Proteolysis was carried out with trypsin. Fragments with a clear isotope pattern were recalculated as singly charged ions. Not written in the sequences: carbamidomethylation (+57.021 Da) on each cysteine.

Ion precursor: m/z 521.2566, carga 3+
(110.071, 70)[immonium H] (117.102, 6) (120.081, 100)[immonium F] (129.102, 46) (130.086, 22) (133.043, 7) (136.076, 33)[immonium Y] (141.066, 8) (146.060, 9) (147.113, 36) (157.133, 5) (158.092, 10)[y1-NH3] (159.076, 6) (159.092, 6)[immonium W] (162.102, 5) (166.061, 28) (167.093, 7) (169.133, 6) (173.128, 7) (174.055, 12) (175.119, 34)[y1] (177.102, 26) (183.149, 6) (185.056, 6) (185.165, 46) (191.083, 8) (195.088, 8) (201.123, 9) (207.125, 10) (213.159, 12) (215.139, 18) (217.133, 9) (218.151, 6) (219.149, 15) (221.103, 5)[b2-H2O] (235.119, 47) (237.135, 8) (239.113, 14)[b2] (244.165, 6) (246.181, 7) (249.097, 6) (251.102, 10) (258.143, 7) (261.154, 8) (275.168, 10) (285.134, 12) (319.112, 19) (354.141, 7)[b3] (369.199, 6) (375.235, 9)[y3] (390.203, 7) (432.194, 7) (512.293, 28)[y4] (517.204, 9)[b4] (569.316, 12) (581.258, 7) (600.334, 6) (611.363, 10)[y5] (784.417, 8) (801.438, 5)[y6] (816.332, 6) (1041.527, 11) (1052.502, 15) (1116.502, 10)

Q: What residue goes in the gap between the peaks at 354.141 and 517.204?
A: Gap: 163.063 | Match: tyrosine (Y) | Residue mass: 163.063

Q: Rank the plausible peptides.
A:
* THDYPFW[+3.9949]VHVTR [90%]

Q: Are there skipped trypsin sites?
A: Zero.

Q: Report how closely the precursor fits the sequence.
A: The calculated m/z is 521.2564, so the error is +0.4 ppm.